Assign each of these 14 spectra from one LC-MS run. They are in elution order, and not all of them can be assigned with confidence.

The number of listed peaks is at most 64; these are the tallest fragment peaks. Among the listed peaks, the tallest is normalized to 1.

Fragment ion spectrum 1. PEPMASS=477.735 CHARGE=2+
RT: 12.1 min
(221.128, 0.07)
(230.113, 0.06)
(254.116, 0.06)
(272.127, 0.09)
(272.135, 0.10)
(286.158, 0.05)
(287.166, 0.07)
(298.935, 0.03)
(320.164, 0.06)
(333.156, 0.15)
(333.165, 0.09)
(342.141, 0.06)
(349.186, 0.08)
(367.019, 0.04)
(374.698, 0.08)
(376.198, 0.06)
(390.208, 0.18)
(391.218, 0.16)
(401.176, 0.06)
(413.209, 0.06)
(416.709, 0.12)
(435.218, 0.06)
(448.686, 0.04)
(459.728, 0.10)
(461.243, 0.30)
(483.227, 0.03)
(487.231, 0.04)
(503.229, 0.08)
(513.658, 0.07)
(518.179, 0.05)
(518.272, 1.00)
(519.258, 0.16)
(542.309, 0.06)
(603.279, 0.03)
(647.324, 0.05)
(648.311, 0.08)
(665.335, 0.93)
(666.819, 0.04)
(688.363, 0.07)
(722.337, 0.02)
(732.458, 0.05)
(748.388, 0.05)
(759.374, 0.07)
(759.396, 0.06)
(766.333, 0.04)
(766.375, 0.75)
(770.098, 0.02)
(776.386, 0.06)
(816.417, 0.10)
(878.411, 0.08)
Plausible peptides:
1. STTFGAGASR (near certain, 99%)
Annotated peaks: y6 at 518.272, y7 at 665.335, y8 at 766.375, y5 at 461.243, y4 at 390.208, internal FGAG at 333.156, b3-H2O at 272.127, y7-NH3 at 648.311, y7-H2O at 647.324

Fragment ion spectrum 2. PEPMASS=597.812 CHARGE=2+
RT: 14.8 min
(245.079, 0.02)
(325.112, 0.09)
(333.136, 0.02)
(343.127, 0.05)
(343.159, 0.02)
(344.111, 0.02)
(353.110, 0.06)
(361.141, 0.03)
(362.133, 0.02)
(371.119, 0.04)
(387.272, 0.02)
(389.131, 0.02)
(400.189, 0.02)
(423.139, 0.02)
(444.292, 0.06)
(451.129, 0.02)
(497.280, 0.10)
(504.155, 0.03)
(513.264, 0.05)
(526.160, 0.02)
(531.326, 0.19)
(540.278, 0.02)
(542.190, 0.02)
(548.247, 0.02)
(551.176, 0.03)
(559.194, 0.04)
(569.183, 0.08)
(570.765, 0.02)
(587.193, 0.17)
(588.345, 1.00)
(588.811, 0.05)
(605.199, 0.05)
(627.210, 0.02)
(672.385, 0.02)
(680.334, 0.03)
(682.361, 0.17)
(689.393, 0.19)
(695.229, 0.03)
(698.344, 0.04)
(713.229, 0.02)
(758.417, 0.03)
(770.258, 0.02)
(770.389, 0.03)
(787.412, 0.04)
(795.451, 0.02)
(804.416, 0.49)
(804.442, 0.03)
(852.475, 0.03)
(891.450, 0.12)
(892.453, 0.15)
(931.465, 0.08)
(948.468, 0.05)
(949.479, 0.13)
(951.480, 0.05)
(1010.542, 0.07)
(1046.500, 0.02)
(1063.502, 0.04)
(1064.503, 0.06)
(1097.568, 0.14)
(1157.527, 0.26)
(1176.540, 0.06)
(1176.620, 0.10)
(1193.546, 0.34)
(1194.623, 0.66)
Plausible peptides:
1. PSGTGLGQPGAPR (likely, 80%)
2. anything else (long shot, 20%)
Annotated peaks: parent at 1194.623, y7 at 682.361, y12 at 1097.568, y5 at 497.280, y11 at 1010.542, parent-H2O^2 at 588.811, b6 at 513.264, b8 at 698.344, b8-H2O at 680.334, y9 at 852.475, y8 at 795.451, b4 at 343.159, y12-H2O^2 at 540.278, b5 at 400.189

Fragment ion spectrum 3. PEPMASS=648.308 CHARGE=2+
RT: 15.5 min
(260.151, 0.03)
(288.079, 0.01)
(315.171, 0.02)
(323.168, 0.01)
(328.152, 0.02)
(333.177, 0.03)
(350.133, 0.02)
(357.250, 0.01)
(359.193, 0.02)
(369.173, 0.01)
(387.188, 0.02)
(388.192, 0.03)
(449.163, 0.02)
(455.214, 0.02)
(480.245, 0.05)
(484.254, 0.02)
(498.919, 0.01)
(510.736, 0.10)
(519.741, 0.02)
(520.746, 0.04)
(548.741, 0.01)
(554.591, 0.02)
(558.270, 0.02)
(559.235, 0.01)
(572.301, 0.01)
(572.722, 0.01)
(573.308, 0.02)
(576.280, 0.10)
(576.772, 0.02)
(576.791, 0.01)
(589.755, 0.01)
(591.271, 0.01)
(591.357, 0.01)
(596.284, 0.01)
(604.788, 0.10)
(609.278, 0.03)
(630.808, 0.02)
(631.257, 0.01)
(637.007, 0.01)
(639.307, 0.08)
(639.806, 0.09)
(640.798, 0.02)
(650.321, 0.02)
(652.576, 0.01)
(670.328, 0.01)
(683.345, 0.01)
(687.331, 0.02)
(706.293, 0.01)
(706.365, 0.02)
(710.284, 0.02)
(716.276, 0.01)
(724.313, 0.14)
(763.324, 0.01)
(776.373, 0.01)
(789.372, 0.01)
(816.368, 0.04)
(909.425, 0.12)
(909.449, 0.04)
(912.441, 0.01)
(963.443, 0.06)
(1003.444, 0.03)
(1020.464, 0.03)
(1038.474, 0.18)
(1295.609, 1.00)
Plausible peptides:
1. SGIEK(cam)DEFGEK (very likely, 90%)
Annotated peaks: parent at 1295.609, y8 at 1038.474, y6 at 724.313, y7 at 909.425, y9^2 at 576.280, y10^2 at 604.788, b9^2 at 510.736, parent-H2O^2 isotope at 639.806, parent-H2O^2 at 639.307, b8 at 963.443, y4 at 480.245, b7 at 816.368, y3 at 333.177, b9-NH3 at 1003.444, b9 at 1020.464, y7^2 at 455.214, b4 at 387.188, y3-H2O at 315.171, a4 at 359.193, b6 at 687.331, y8^2 at 519.741, internal EK(cam)DE at 559.235, b4-H2O at 369.173, b5 at 572.301, y10-NH3^2 at 596.284, y5-H2O at 591.271

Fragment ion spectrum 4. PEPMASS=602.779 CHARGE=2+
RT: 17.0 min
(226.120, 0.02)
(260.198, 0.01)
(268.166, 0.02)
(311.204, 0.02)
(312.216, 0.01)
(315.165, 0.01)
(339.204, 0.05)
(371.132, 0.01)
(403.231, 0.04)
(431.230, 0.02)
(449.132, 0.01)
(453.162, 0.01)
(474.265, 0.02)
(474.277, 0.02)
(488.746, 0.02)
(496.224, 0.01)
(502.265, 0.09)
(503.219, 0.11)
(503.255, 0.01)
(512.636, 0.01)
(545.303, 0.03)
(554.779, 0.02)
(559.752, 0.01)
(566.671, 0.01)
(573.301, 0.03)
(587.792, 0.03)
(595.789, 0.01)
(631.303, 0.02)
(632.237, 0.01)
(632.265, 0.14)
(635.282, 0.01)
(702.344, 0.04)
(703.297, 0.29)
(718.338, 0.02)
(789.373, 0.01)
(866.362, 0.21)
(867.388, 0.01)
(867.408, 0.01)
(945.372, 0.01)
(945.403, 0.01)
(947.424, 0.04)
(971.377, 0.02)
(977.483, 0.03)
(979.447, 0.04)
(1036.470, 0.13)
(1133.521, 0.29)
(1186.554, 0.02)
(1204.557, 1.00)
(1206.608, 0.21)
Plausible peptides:
1. APGLYAESSN(-nh3)GR (likely, 70%)
2. anything else (long shot, 30%)
Annotated peaks: parent at 1204.557, y11 at 1133.521, y7 at 703.297, y8 at 866.362, y6 at 632.265, y10 at 1036.470, y5 at 503.219, b5 at 502.265, b4 at 339.204, y9 at 979.447, b7 at 702.344, a6 at 545.303, b6 at 573.301, b3 at 226.120, internal PGLY at 431.230, a4 at 311.204, internal PGL at 268.166, internal PGLYAE at 631.303, b8 at 789.373

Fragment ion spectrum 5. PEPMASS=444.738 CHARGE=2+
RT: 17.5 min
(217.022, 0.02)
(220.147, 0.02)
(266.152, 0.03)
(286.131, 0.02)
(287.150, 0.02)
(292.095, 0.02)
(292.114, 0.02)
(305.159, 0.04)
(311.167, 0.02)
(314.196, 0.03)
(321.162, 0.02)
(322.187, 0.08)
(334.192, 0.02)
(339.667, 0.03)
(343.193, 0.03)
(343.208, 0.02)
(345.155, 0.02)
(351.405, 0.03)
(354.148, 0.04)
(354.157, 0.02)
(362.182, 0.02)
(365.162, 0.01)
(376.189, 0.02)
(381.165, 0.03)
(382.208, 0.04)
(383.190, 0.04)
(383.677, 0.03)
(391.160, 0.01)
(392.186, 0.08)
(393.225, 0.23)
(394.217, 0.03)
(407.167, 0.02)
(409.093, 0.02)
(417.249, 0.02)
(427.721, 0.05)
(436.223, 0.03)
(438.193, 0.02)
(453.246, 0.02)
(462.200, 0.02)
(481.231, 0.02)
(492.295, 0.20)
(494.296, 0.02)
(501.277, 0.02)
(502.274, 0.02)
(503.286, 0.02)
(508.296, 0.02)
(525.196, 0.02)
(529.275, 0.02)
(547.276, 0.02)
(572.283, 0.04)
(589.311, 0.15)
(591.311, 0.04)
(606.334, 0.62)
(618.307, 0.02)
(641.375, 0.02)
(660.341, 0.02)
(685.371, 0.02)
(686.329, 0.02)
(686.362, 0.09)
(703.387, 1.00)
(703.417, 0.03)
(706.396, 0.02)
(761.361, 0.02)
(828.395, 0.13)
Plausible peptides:
1. ANPNVAFR (near certain, 99%)
Annotated peaks: y6 at 703.387, y5 at 606.334, y3 at 393.225, y4 at 492.295, y5-NH3 at 589.311, y6-NH3 at 686.362, y2 at 322.187, y2-NH3 at 305.159, internal PNVA at 382.208, parent-NH3^2 at 436.223, internal PNVAF at 529.275

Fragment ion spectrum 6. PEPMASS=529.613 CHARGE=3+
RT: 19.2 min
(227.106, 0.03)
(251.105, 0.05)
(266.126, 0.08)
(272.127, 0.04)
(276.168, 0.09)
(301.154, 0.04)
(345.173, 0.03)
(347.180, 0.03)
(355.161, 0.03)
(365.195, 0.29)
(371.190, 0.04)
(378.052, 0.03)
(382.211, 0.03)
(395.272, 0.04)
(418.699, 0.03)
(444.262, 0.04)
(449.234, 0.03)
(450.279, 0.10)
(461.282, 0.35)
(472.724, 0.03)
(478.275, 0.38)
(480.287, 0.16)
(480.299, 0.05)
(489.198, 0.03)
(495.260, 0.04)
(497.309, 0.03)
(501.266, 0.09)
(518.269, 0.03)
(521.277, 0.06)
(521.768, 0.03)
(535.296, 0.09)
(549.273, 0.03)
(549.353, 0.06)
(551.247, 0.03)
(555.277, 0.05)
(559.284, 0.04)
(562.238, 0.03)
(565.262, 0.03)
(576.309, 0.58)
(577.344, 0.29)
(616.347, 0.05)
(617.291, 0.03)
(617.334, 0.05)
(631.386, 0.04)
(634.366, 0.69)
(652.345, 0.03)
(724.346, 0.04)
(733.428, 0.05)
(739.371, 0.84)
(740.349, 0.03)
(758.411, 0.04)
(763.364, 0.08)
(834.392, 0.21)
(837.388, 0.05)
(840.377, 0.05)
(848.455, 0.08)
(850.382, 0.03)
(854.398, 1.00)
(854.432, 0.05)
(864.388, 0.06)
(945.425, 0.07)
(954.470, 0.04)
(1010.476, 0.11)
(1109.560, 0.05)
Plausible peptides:
1. HQVLVGVDYDK(cam)TR (likely, 75%)
2. anything else (long shot, 25%)
Annotated peaks: y6 at 854.398, y5 at 739.371, b6 at 634.366, y4 at 576.309, b4 at 478.275, y3 at 461.282, b3 at 365.195, b5 at 577.344, y8 at 1010.476, a4 at 450.279, y2 at 276.168, b2 at 266.126, b8 at 848.455, a5 at 549.353, y9 at 1109.560, y9^2 at 555.277, b7 at 733.428, b6-NH3 at 617.334, b6-H2O at 616.347, y6-NH3 at 837.388, internal VGVD at 371.190, y4-NH3 at 559.284, y3-NH3 at 444.262, y11-H2O^2 at 652.345, internal YDK(cam)T at 565.262, b3-H2O at 347.180, y6-H2O^2 at 418.699

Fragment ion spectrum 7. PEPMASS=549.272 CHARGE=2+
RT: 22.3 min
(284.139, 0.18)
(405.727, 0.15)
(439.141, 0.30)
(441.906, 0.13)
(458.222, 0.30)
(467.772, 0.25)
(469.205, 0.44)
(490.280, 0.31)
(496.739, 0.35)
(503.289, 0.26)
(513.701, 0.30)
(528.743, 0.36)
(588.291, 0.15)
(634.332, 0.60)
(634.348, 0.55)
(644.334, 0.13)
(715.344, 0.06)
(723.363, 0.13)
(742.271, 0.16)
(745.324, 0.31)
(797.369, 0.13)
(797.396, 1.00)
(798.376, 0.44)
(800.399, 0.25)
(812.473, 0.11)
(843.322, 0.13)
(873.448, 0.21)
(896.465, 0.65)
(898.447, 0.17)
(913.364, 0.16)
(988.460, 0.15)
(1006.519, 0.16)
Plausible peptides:
1. NSVYMNTLR (near certain, 99%)
Annotated peaks: y6 at 797.396, y7 at 896.465, y5 at 634.332, y4 at 503.289

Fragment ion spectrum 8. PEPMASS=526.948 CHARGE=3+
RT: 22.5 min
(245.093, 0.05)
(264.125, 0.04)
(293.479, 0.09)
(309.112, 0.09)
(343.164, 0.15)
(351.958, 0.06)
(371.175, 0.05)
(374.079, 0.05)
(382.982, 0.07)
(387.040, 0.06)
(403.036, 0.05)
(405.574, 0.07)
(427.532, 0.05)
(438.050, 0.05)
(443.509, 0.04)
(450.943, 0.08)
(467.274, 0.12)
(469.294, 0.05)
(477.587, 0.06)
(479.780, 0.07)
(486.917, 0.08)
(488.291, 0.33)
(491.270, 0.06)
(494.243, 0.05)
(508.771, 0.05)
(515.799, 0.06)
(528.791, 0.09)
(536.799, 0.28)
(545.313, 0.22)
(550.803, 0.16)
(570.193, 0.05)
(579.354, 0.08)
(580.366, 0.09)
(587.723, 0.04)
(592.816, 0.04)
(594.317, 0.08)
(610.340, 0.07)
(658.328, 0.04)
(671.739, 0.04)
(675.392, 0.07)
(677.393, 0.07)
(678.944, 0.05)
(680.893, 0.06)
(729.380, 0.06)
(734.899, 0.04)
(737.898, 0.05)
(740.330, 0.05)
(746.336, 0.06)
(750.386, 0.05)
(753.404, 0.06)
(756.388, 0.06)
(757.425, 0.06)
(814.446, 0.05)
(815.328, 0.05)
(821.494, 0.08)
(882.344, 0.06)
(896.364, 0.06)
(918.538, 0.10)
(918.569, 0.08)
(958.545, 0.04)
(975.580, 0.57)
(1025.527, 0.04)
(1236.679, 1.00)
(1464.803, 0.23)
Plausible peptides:
1. NDIFNGPGK(cam)IYKR (likely, 65%)
2. NDIFNGPGKIYK(cam)R (long shot, 5%)
3. anything else (long shot, 30%)
The peaks do not settle the modification site.
Annotated peaks (best match): y10 at 1236.679, y8 at 975.580, y8^2 at 488.291, y9-NH3^2 at 536.799, y12 at 1464.803, y9^2 at 545.313, b3 at 343.164, y7 at 918.538, y6 at 821.494, y4 at 579.354, y10-NH3^2 at 610.340, y11^2 at 675.392, y8-NH3^2 at 479.780, b7-H2O at 740.330, y8-NH3 at 958.545

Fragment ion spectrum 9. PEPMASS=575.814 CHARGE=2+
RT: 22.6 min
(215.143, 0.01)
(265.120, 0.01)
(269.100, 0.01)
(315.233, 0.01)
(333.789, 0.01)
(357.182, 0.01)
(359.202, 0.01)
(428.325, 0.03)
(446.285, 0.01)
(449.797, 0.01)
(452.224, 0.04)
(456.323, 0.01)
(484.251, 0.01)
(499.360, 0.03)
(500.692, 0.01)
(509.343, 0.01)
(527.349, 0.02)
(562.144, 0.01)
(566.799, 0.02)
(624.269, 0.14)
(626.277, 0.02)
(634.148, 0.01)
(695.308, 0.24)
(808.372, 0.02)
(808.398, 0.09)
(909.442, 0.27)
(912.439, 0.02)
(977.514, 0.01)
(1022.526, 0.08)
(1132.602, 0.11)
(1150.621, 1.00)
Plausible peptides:
1. KITLAGDW(kyn)SR (very likely, 85%)
2. anything else (long shot, 15%)
Annotated peaks: parent at 1150.621, y8 at 909.442, y6 at 695.308, y5 at 624.269, y7 at 808.398, y9 at 1022.526, y3 at 452.224, a5 at 499.360, a4 at 428.325, parent-H2O^2 at 566.799, b5 at 527.349, b4 at 456.323, b5-H2O at 509.343, a3 at 315.233

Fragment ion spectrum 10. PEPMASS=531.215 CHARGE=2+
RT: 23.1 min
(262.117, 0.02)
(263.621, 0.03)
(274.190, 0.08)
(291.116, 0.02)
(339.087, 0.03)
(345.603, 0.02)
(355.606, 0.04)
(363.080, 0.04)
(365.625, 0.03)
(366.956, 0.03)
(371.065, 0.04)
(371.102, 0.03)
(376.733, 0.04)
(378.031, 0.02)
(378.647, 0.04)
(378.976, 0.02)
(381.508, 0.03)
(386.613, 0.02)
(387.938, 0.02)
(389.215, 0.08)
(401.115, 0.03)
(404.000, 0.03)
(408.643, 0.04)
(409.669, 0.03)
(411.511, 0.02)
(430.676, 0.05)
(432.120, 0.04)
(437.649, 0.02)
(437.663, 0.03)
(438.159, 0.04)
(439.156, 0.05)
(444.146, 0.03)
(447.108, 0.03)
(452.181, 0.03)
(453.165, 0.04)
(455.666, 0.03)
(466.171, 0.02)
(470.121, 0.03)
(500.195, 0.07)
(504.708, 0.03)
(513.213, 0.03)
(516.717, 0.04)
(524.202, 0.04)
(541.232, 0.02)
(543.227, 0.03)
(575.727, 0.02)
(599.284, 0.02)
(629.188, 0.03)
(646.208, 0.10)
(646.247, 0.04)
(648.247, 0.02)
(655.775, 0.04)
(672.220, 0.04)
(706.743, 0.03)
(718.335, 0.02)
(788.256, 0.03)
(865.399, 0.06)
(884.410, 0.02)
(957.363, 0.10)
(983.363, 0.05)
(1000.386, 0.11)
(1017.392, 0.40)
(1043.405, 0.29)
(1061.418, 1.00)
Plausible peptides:
1. GTFDDVDVR with a calcium ion in place of two protons (+37.947 Da); the site is not settled (long shot, 35%)
2. anything else (likely, 65%)
Annotated peaks: parent at 1061.418, y2 at 274.190, y3 at 389.215, y6^2 at 378.647, y7^2 at 452.181

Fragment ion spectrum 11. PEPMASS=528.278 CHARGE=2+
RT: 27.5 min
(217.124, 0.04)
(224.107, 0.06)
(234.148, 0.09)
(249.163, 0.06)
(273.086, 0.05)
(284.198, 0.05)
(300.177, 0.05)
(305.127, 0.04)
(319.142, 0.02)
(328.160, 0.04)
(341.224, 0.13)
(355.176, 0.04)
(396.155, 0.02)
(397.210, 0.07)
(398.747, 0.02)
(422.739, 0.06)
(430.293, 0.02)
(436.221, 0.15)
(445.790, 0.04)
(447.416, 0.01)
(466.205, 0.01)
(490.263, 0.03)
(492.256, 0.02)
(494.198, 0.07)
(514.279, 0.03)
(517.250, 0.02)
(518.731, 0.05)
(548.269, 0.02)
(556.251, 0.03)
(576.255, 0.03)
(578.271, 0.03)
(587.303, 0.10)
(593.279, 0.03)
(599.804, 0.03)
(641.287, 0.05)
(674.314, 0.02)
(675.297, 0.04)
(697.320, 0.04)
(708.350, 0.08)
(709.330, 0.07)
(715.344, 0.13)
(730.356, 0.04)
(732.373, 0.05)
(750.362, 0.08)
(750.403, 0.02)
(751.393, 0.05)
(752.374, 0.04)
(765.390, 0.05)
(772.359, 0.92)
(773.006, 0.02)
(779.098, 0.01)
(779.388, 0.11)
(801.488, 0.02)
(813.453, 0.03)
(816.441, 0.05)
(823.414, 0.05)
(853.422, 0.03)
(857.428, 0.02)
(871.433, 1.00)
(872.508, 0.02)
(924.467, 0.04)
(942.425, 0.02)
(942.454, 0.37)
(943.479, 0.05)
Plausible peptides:
1. LAVGGW(kyn)AYSK (very likely, 85%)
2. anything else (long shot, 15%)
Annotated peaks: y8 at 871.433, y7 at 772.359, y8^2 at 436.221, y6 at 715.344, y2 at 234.148, y3 at 397.210, b3 at 284.198, y9-H2O at 924.467, internal GGW(kyn) at 305.127, y8-H2O at 853.422, internal GW(kyn)A at 319.142

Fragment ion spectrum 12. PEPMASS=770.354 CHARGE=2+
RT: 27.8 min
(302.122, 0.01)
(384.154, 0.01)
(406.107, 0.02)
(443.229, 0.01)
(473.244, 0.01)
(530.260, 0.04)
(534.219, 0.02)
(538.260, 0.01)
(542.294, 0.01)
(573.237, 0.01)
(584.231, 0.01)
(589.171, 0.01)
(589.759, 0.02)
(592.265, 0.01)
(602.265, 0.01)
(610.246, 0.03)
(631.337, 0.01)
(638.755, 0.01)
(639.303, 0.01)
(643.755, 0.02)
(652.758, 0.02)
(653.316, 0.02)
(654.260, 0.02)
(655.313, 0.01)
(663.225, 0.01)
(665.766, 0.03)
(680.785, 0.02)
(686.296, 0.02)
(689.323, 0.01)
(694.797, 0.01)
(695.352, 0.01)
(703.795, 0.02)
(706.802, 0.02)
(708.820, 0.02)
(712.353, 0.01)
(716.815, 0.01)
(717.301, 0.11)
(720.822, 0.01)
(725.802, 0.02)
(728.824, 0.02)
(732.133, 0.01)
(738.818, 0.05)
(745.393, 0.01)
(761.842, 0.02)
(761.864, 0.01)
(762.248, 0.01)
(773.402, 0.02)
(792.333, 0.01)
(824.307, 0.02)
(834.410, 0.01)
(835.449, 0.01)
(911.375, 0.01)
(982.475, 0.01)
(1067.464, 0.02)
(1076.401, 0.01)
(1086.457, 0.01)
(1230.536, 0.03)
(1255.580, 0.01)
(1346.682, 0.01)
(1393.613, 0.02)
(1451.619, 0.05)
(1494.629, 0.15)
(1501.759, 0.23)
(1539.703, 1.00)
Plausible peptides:
1. VGEGNLTTTVGYYK plus a calcium ion in place of two protons (+37.947 Da), site not determined (toss-up, 40%)
2. anything else (toss-up, 60%)
Annotated peaks: parent at 1539.703, y4 at 530.260, b12 at 1230.536, parent-NH3^2 at 761.842, b11 at 1067.464, b13 at 1393.613, y3 at 473.244, b9 at 911.375, y6-H2O at 712.353, b8-H2O at 792.333, y13^2 at 720.822

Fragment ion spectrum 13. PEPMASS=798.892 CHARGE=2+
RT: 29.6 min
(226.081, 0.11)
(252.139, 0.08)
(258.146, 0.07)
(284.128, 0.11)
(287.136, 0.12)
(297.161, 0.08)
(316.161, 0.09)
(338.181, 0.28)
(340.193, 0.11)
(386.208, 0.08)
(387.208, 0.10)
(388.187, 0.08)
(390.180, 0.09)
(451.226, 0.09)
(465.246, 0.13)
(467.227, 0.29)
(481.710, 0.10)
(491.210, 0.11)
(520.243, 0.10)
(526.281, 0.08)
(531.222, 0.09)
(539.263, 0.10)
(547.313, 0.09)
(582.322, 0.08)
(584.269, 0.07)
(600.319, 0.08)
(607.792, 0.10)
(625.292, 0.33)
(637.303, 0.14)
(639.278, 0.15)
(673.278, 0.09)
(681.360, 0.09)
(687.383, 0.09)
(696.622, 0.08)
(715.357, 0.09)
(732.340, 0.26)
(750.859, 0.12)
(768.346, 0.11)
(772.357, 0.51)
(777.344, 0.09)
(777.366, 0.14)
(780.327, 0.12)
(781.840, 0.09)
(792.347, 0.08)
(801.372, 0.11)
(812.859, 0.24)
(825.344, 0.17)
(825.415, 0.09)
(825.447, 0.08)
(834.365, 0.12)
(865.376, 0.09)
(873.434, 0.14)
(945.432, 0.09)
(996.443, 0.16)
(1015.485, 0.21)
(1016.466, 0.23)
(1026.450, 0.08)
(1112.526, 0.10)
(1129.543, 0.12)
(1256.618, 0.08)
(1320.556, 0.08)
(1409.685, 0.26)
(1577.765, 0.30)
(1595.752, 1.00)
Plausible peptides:
1. VSQATLN(-nh3)QFSAEYR (long shot, 20%)
2. VSQATLNQ(-nh3)FSAEYR (long shot, 15%)
3. anything else (likely, 65%)
The peaks do not settle the modification site.
Annotated peaks (best match): y6 at 772.357, y5 at 625.292, y3 at 467.227, y2 at 338.181, internal SQA at 287.136, y4-H2O at 520.243, b11-H2O at 1112.526, b8 at 825.415, b6-H2O at 582.322, b4 at 386.208, b3-H2O at 297.161

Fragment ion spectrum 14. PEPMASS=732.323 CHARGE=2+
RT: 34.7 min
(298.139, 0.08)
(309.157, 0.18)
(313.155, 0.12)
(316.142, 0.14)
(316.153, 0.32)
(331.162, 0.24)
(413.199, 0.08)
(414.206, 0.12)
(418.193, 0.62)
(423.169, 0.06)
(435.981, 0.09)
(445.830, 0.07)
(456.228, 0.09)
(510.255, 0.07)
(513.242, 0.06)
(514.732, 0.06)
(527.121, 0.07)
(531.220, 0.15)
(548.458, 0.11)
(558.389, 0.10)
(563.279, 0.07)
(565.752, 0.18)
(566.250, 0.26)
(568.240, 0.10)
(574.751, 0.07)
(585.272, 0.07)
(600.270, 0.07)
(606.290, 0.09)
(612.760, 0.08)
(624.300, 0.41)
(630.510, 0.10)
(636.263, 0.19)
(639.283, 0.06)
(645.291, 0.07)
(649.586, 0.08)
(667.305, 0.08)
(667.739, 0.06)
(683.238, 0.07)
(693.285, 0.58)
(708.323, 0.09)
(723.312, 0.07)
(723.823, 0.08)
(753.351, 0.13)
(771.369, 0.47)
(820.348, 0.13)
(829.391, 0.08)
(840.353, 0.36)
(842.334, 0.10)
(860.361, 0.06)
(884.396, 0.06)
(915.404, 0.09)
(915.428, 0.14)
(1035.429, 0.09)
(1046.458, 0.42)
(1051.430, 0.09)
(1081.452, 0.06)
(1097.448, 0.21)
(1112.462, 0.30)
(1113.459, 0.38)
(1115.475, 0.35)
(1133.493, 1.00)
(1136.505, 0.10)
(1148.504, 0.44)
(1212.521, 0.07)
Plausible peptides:
1. SVEPPNFGSMSPTN (near certain, 99%)
Annotated peaks: b11 at 1133.493, y4 at 418.193, y7 at 693.285, b7 at 771.369, y11 at 1148.504, b10 at 1046.458, b6 at 624.300, y8 at 840.353, b11-H2O at 1115.475, b3 at 316.153, y3 at 331.162, y6 at 636.263, internal PPN at 309.157, y5-H2O at 531.220, b9 at 915.428, b7-H2O at 753.351, y3-H2O at 313.155, internal PPNF at 456.228, b6-H2O at 606.290, b3-H2O at 298.139, parent-NH3^2 at 723.823, b4 at 413.199, parent-H2O^2 at 723.312, b12-H2O at 1212.521, b5 at 510.255, internal FGSM at 423.169, internal PPNFG at 513.242

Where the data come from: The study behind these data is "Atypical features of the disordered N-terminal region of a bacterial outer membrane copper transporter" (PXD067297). This sample is of Caulobacter vibrioides NA1000 origin. Experimental condition: strain: NA1000; medium: PYE. The digestion used trypsin. The spectra were recorded on timsTOF Pro.